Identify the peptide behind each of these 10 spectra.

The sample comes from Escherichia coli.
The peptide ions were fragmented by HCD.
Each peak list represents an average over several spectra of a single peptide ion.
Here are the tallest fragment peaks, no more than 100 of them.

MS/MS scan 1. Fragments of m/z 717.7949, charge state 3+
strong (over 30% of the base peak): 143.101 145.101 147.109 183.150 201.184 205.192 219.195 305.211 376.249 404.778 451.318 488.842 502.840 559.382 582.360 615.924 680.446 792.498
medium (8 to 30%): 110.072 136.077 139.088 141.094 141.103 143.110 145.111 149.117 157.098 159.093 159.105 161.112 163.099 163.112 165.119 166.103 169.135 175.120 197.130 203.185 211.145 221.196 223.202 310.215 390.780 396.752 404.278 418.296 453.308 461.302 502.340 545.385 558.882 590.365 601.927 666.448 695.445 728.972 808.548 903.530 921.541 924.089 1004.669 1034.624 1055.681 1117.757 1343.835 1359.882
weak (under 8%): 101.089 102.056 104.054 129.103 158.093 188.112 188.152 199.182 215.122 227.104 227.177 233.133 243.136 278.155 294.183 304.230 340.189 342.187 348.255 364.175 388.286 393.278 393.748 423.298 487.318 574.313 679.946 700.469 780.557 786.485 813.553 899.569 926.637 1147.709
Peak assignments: 451.318 (y1 +K(+304.21)), 582.360 (y2 +M), 695.445 (y3 +I), 792.498 (y4 +P), 396.752 (y4^2), 921.541 (y5 +E), 1034.624 (y6 +L), 1147.709 (y7 +L), 1343.835 (y9 +PV), 376.249 (b1 +(+304.21)-A), 808.548 (b2 +K(+304.21)), 404.778 (b2^2), 453.308 (b3^2 +P), 1004.669 (b4 +V), 502.840 (b4^2), 1117.757 (b5 +L), 559.382 (b5^2), 615.924 (b6^2 +L), 1359.882 (b7 +E), 680.446 (b7^2), 728.972 (b8^2 +P), 903.530 (y5-H2O), 348.255 (a1), 780.557 (a2), 310.215 (PVL internal), 340.189 (LEP internal), 342.187 (PIM internal), 423.298 (PVLL internal), 102.056 (imm E), 104.054 (imm M), 305.211 (cleaved tag)
Proposed sequence: (+304.21)-AK(+304.21)PVLLEPIMK(+304.21)
Certainty: 99%
Chemical formula: C79[13C]21H175N22[15N]3O23S | Protein match: Elongation factor G (fusA, P0A6M8) | Residues: 608-618

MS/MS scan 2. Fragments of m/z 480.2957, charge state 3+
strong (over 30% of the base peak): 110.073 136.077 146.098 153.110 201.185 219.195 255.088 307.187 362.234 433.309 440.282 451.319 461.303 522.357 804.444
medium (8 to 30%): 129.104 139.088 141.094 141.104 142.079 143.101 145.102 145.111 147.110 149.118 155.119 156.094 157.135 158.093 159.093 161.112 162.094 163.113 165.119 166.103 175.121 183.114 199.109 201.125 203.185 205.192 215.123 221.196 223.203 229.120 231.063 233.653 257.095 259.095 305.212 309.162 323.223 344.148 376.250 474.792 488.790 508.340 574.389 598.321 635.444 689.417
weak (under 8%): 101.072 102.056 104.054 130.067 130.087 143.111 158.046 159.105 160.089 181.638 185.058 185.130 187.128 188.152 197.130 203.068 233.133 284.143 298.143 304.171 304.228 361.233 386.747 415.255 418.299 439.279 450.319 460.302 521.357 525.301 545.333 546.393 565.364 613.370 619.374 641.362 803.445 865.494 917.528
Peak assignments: 451.319 (y1 +K(+304.21)), 522.357 (y2 +A), 635.444 (y3 +L), 865.494 (y5 +N(+0.98)D), 362.234 (b1 +(+304.21)-G), 461.303 (b2 +V), 574.389 (b3 +L), 689.417 (b4 +N(+0.98)), 804.444 (b5 +D), 917.528 (b6 +L), 433.309 (a2), 546.393 (a3), 344.148 (LN(+0.98)D internal), 305.212 (cleaved tag)
Proposed sequence: (+304.21)-GVLN(+0.98)DLAK(+304.21)
Certainty: 95%
Chemical formula: C50[13C]14H111N15[15N]2O19

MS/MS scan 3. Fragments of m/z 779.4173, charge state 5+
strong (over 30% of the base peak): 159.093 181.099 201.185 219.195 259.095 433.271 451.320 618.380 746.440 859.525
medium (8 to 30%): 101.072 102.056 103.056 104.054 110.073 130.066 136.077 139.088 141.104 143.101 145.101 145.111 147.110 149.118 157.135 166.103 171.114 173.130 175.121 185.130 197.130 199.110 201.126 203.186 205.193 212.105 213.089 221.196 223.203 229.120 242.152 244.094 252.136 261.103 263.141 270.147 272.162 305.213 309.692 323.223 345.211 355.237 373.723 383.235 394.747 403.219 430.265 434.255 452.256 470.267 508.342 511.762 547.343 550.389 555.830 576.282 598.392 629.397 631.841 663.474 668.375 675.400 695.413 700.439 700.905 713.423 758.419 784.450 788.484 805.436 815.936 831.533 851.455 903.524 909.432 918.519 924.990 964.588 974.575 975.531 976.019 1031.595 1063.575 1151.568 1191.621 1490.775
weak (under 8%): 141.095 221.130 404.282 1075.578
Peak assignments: 451.320 (y1 +K(+304.21)), 508.342 (y2 +G), 668.375 (y3 +C(+57.02)), 805.436 (y4 +H), 403.219 (y4^2), 918.519 (y5 +L), 1031.595 (y6 +L), 700.905 (y9^2 +LQQ), 758.419 (y10^2 +D), 815.936 (y11^2 +D), 851.455 (y12^2 +A), 924.990 (y13^2 +F), 434.255 (b1 +(+304.21)-E), 547.343 (b2 +L), 618.380 (b3 +A), 746.440 (b5 +AG), 859.525 (b6 +L), 831.533 (a6), 242.152 (AGL internal), 252.136 (PTA-H2O internal), 270.147 (PTA internal), 272.162 (AIS internal), 355.237 (QLL internal), 383.235 (LPTA internal), 470.267 (PTAIS internal), 101.072 (imm Q), 102.056 (imm E), 110.073 (imm H), 305.213 (cleaved tag)
Proposed sequence: (+304.21)-ELAAGLPTAISLASTDQTFADDLQQLLHC(+57.02)GK(+304.21)
Certainty: 99%
Chemical formula: C156[13C]14H278N44[15N]2O55S | Protein match: Glycerol-3-phosphate dehydrogenase [NAD(P)+] (gpsA, P0A6S7) | Residues: 145-175

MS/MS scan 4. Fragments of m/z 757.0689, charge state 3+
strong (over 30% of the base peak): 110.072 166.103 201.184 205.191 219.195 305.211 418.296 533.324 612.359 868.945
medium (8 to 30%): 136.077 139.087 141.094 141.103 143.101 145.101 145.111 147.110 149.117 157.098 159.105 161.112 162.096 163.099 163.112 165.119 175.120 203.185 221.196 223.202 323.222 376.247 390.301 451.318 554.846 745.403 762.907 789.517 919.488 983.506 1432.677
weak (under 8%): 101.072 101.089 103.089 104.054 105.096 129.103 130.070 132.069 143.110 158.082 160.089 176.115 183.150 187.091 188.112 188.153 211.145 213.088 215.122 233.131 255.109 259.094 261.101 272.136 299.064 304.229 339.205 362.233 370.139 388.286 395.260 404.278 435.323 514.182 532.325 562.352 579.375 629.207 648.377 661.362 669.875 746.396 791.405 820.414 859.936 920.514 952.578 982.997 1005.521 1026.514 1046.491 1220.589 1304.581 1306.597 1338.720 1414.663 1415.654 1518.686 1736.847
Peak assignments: 451.318 (y1 +K(+304.21)), 579.375 (y2 +Q), 789.517 (y4 +PL), 395.260 (y4^2), 952.578 (y5 +Y), 554.846 (y6^2 +R), 612.359 (y7^2 +D), 1338.720 (y8 +N(+0.98)), 669.875 (y8^2), 762.907 (y10^2 +GE), 820.414 (y11^2 +N(+0.98)), 868.945 (y12^2 +P), 418.296 (b1 +(+304.21)-I), 533.324 (b2 +D), 745.403 (b4 +PN(+0.98)), 1046.491 (b7 +GEN(+0.98)), 562.352 (y2-NH3), 661.362 (y8-NH3^2), 859.936 (y12-H2O^2), 390.301 (a1), 339.205 (PLQ internal), 514.182 (PN(+0.98)GEN(+0.98) internal), 629.207 (PN(+0.98)GEN(+0.98)D internal), 101.072 (imm Q), 136.077 (imm Y), 305.211 (cleaved tag), 746.396 (b4 13C)
Proposed sequence: (+304.21)-IDPN(+0.98)GEN(+0.98)DRYPLQK(+304.21)
Certainty: 99%
Chemical formula: C85[13C]14H157N25[15N]2O33 | Protein match: NADH-quinone oxidoreductase subunit B (nuoB, P0AFC7) | Residues: 8-21

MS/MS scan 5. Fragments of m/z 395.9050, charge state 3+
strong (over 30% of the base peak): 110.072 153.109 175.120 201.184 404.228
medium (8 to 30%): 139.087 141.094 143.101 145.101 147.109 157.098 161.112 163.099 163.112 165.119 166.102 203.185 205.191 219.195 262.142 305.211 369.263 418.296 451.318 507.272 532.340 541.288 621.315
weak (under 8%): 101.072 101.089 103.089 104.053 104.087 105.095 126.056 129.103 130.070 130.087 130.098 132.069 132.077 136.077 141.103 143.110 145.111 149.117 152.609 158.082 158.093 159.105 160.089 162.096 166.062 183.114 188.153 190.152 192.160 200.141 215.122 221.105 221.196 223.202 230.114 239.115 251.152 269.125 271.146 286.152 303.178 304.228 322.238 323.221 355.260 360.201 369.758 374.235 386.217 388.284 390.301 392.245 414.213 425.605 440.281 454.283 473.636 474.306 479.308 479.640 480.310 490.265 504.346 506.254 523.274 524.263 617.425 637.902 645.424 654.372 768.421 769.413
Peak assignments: 175.120 (y1 +R), 303.178 (y2 +Q), 404.228 (y3 +T), 541.288 (y4 +H), 271.146 (y4^2), 654.372 (y5 +L), 768.421 (y6 +N), 418.296 (b1 +(+304.21)-I), 532.340 (b2 +N), 645.424 (b3 +L), 158.093 (y1-NH3), 286.152 (y2-NH3), 386.217 (y3-H2O), 523.274 (y4-H2O), 524.263 (y4-NH3), 262.142 (y4-H2O^2), 390.301 (a1), 504.346 (a2), 617.425 (a3), 101.072 (imm Q), 110.072 (imm H), 305.211 (cleaved tag), 769.413 (y6 13C)
Proposed sequence: (+304.21)-INLHTQR
Certainty: 99%
Chemical formula: C44[13C]7H88N17[15N]O14 | Protein match: ATP phosphoribosyltransferase (hisG, P60757) | Residues: 32-38

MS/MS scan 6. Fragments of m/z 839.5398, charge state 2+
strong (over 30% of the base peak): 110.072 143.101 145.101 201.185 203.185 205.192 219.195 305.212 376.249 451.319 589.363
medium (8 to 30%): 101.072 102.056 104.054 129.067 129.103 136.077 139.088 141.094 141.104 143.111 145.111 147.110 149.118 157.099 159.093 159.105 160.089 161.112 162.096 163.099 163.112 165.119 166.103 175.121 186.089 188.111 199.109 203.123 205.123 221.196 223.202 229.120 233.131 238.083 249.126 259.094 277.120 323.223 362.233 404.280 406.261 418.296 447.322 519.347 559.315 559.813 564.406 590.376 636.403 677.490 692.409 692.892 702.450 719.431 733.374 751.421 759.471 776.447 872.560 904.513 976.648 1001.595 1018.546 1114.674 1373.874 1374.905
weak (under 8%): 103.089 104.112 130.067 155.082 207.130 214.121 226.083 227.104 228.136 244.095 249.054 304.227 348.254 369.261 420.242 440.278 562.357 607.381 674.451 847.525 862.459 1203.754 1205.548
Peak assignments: 451.319 (y1 +K(+304.21)), 564.406 (y2 +L), 677.490 (y3 +I), 976.648 (y6 +GLE), 1203.754 (y8 +NI), 376.249 (b1 +(+304.21)-A), 589.363 (b3 +VN), 702.450 (b4 +I), 759.471 (b5 +G), 872.560 (b6 +L), 1001.595 (b7 +E), 1114.674 (b8 +I), 348.254 (a1), 447.322 (a2), 674.451 (a4), 102.056 (imm E), 305.212 (cleaved tag), 590.376 (b3 13C)
Proposed sequence: (+304.21)-AVNIGLEILK(+304.21)
Certainty: 99%
Chemical formula: C63[13C]14H136N18[15N]2O20 | Protein match: Transaldolase B (talB, P0A870) | Residues: 78-87

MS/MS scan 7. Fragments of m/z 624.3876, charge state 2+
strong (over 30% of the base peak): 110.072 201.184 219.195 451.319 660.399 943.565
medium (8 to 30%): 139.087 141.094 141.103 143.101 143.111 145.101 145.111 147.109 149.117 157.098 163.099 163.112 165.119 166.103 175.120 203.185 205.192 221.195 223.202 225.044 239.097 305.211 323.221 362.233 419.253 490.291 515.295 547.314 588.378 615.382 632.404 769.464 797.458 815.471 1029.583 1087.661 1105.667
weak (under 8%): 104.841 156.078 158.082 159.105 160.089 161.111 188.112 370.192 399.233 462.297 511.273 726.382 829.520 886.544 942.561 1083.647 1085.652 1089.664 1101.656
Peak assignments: 451.319 (y1 +K(+304.21)), 588.378 (y2 +H), 829.520 (y5 +AGL), 886.544 (y6 +G), 362.233 (b1 +(+304.21)-G), 419.253 (b2 +G), 490.291 (b3 +A), 547.314 (b4 +G), 660.399 (b5 +L), 797.458 (b6 +H), 399.233 (b6^2), 462.297 (a3), 632.404 (a5), 769.464 (a6), 615.382 (prec-H2O^2), 110.072 (imm H), 305.211 (cleaved tag)
Proposed sequence: (+304.21)-GGAGLHK(+304.21)
Certainty: 99%
Chemical formula: C41[13C]14H94N16[15N]2O14 | Protein match: Gamma-glutamyl phosphate reductase (proA, P07004) | Residues: 201-207

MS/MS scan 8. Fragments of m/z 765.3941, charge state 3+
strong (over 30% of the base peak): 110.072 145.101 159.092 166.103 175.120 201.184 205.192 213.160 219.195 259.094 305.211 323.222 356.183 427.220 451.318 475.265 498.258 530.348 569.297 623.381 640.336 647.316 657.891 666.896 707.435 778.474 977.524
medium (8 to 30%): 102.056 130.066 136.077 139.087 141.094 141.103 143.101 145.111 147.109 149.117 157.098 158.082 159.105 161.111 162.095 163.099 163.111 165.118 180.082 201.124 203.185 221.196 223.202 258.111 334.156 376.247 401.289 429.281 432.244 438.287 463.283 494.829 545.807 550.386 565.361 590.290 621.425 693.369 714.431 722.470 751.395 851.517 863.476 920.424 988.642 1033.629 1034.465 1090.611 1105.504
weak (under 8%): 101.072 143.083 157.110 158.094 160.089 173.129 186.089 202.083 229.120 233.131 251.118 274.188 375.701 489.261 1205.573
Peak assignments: 175.120 (y1 +R), 274.188 (y2 +V), 475.265 (y4 +SN), 590.290 (y5 +N(+0.98)), 647.316 (y6 +G), 920.424 (y8 +SW), 1034.465 (y9 +N), 1105.504 (y10 +A), 463.283 (b2 +(+304.21)-GT), 693.369 (b4 +TE), 863.476 (b6 +GI), 977.524 (b7 +N), 1090.611 (b8 +L), 157.110 (y1-H2O), 158.094 (y1-NH3), 102.056 (imm E), 159.092 (imm W), 305.211 (cleaved tag)
Proposed sequence: (+304.21)-GTTEGINLVANSWGN(+0.98)SNVR
Certainty: 98%
Chemical formula: C90[13C]7H156N29[15N]O34 | Protein match: Cysteine desulfurase (sufS, P77444) | Residues: 93-111

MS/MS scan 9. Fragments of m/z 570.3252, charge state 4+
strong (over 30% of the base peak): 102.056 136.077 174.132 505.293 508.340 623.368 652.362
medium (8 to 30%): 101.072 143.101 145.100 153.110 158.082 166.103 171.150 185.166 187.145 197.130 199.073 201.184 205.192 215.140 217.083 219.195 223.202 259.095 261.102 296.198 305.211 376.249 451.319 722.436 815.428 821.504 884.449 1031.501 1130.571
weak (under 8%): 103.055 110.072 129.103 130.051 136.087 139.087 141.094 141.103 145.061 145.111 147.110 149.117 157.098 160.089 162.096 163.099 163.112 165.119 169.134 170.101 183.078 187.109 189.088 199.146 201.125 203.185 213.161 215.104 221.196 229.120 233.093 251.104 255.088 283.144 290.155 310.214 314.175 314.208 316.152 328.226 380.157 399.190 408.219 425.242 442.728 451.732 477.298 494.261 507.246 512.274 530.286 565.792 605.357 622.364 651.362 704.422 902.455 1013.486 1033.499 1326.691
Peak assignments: 451.319 (y1 +K(+304.21)), 508.340 (y2 +G), 623.368 (y3 +D), 722.436 (y4 +V), 821.504 (y5 +V), 376.249 (b1 +(+304.21)-A), 505.293 (b2 +E), 652.362 (b3 +F), 815.428 (b4 +Y), 902.455 (b5 +S), 1031.501 (b6 +E), 1130.571 (b7 +V), 605.357 (y3-H2O), 704.422 (y4-H2O), 884.449 (b5-H2O), 1013.486 (b6-H2O), 1326.691 (b9-H2O), 477.298 (a2), 171.150 (VV-CO internal), 185.166 (VL-CO internal), 187.109 (VD-CO internal), 187.145 (LT-CO internal), 189.088 (SE-CO internal), 197.130 (LT-H2O internal), 199.073 (SE-H2O internal), 199.146 (VV internal), 201.125 (EV-CO internal), 213.161 (VL internal), 215.104 (VD internal), 215.140 (LT internal), 217.083 (SE internal), 229.120 (EV internal), 233.093 (YS-H2O internal), 251.104 (YS internal), 296.198 (VLT-H2O internal), 310.214 (LTI-H2O internal), 314.175 (VVD internal), 314.208 (VLT internal), 316.152 (SEV internal), 328.226 (LTI internal), 102.056 (imm E), 136.077 (imm Y), 305.211 (cleaved tag)
Proposed sequence: (+304.21)-AEFYSEVLTIVVDGK(+304.21)
Certainty: 99%
Chemical formula: C91[13C]14H168N22[15N]2O31 | Protein match: Large ribosomal subunit protein bL25 (rplY, P68919) | Residues: 54-68

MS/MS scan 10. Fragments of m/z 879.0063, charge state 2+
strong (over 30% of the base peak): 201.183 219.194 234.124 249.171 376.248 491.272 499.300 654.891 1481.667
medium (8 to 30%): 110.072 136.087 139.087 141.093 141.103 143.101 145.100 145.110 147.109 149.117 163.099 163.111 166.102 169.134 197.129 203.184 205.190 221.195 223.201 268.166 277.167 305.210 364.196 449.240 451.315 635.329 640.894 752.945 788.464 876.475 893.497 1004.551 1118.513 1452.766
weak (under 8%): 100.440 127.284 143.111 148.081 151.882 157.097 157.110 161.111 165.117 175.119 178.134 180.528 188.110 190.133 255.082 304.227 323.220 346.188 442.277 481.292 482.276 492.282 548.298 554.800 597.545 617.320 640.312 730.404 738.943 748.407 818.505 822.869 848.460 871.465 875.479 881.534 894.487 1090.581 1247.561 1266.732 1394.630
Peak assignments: 449.240 (y4), 881.534 (y5 +K(+304.21)), 1266.732 (y9), 376.248 (b1 +(+304.21)-A), 491.272 (b2 +D), 548.298 (b3 +G), 635.329 (b4 +S), 748.407 (b5 +L), 876.475 (b6 +Q), 654.891 (b7^2 +K(+304.21)), 752.945 (b9^2 +PV), 788.464 (b10^2 +A), 617.320 (b4-H2O), 730.404 (b5-H2O), 305.210 (cleaved tag), 492.282 (b2 13C)
Proposed sequence: (+304.21)-ADGSLQK(+304.21)PVAY
Certainty: 99%
Chemical formula: C65[13C]14H129N19[15N]2O23 | Protein match: Oligopeptidase A (prlC, P27298) | Residues: 433-443